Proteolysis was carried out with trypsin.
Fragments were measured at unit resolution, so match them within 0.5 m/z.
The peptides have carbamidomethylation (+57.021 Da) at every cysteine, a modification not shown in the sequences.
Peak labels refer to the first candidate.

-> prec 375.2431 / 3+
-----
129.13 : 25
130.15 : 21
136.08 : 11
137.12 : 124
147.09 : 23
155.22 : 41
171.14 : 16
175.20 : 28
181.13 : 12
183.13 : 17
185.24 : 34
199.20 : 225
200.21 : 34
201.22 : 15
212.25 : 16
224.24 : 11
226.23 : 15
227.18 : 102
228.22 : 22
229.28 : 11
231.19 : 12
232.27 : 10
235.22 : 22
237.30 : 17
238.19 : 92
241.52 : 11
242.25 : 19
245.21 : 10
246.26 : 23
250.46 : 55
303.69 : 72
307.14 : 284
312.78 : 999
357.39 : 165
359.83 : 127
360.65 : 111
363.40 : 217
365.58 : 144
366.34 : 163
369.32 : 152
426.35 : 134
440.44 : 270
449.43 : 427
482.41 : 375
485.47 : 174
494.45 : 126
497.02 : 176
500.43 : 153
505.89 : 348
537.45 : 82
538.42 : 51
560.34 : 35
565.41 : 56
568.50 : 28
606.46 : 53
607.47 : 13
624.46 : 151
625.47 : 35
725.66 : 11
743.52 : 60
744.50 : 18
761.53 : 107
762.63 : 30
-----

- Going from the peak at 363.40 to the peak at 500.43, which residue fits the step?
  The step is 137.03; histidine (H) has residue mass 137.06 and matches it.

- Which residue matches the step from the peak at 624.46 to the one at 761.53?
  Observed 137.07, residue mass 137.06, matched to histidine (H).

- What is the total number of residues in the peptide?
  Residues: 10.

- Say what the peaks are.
  155.22 is y1 +K(+8.01) | 426.35 is y4 +IAS | 624.46 is y6 +PT | 312.78 is y6++ | 761.53 is y7 +H | 449.43 is y8++ +K(+8.01) | 505.89 is y9++ +L | 227.18 is b2 +LL | 363.40 is b3 +K(+8.01) | 500.43 is b4 +H | 485.47 is b9++ | 606.46 is y6-H2O | 743.52 is y7-H2O | 440.44 is y8-H2O++ | 497.02 is y9-H2O++ | 482.41 is b4-H2O | 199.20 is a2 | 369.32 is parent-H2O+++ | 607.47 is y6-H2O isotope | 625.47 is y6 isotope | 744.50 is y7-H2O isotope | 762.63 is y7 isotope

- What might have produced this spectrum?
  LLK(+8.01)HPTIASK(+8.01), probability 99%

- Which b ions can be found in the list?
  b2, b3, b4 and b9.